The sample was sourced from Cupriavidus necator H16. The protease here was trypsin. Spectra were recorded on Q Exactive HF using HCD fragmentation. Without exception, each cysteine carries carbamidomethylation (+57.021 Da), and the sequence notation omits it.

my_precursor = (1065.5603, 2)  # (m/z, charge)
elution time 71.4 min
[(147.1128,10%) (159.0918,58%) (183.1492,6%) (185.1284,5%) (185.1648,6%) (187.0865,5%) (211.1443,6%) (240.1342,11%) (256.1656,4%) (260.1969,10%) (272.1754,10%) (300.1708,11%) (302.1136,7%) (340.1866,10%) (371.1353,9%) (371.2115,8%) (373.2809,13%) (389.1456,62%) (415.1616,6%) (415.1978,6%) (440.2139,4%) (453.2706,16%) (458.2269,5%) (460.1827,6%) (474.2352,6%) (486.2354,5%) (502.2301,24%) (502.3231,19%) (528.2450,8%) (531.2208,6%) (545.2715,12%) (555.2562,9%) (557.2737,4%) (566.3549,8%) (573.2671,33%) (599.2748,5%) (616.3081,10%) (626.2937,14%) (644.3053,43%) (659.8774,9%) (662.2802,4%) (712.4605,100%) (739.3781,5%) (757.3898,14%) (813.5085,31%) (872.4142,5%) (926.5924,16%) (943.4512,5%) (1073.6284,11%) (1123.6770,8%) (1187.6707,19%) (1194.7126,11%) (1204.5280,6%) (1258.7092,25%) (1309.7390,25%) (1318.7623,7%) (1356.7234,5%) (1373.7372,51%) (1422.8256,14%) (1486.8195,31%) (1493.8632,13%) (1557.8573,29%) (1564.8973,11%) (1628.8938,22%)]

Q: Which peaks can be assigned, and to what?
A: y1 at 147.1128, imm(W) at 159.0918, internal PI-28 at 183.1492, internal LA at 185.1284, internal PI at 211.1443, internal LAA at 256.1656, y2 at 260.1969, internal WL-28 at 272.1754, internal WL at 300.1708, internal DW at 302.1136, internal PIE at 340.1866, b3-18 at 371.1353, y3 at 373.2809, b3 at 389.1456, internal DWL at 415.1978, internal PIEL at 453.2706, a4 at 474.2352, internal DWLA at 486.2354, b4 at 502.2301, y4 at 502.3231, a5 at 545.2715, b5-18 at 555.2562, internal PIELI at 566.3549, b5 at 573.2671, a6 at 616.3081, b6-18 at 626.2937, b6 at 644.3053, y6 at 712.4605, b7-18 at 739.3781, b7 at 757.3898, y7 at 813.5085, b8 at 872.4142, y8 at 926.5924, b9 at 943.4512, y9 at 1073.6284, y10-64 at 1123.6770, y10 at 1187.6707, y11-64 at 1194.7126, b11 at 1204.5280, y11 at 1258.7092, y12-64 at 1309.7390, y12 at 1373.7372, y13-64 at 1422.8256, y13 at 1486.8195, y14-64 at 1493.8632, y14 at 1557.8573, y15-64 at 1564.8973, y15 at 1628.8938

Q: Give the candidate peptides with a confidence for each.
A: SDWLAALDANM[Oxidation]LTPIELIK [99%]